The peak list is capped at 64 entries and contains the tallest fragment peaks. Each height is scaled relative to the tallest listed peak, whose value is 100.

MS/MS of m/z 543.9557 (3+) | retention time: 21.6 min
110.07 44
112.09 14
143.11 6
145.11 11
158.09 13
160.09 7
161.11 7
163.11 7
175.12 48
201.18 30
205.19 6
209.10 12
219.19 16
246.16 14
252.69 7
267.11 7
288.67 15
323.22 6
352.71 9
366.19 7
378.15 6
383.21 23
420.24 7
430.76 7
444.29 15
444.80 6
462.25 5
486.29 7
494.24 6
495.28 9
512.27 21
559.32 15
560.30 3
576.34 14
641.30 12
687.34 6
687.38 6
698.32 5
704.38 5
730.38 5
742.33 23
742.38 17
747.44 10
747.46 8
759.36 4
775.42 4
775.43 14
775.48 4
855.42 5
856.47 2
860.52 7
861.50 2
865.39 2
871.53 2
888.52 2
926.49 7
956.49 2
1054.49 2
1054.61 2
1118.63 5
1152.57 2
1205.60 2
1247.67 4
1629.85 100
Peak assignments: 175.12 is y1 +R, 246.16 is y2 +A, 383.21 is y3 +H, 512.27 is y4 +E, 641.30 is y5 +E, 855.42 is y7 +LT, 926.49 is y8 +A, 576.34 is b2 +[+304.2054]-RD, 288.67 is b2^2+, 352.71 is b3^2+ +Q, 775.43 is b4 +A, 888.52 is b5 +L, 1118.63 is b7 +TE, 1247.67 is b8 +E, 158.09 is y1-17, 366.19 is y3-17, 494.24 is y4-18, 559.32 is b2-17, 687.38 is b3-17, 486.29 is b6-18^2+, 747.44 is a4, 209.10 is internal-HA, 267.11 is internal-EH, 110.07 is immonium H, 112.09 is immonium R-17
ID: [+304.2054]-RDQALTEEHAR
ID confidence: high
Calculated mass: 1628.8537 Da; Mass error: -5.2 ppm; Backbone bonds with an ion: 9 of 10; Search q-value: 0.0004; Protein: Alpha-actinin-1 (ACTN1, P12814); Residues: 614-624; Observed mass: 1628.845 Da

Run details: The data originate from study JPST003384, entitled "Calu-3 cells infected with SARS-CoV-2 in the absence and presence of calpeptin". Source species: Homo sapiens. Experimental condition: strain: Calu-3; material: cells. The enzyme used for digestion was trypsin. Instrument: TripleTOF 5600.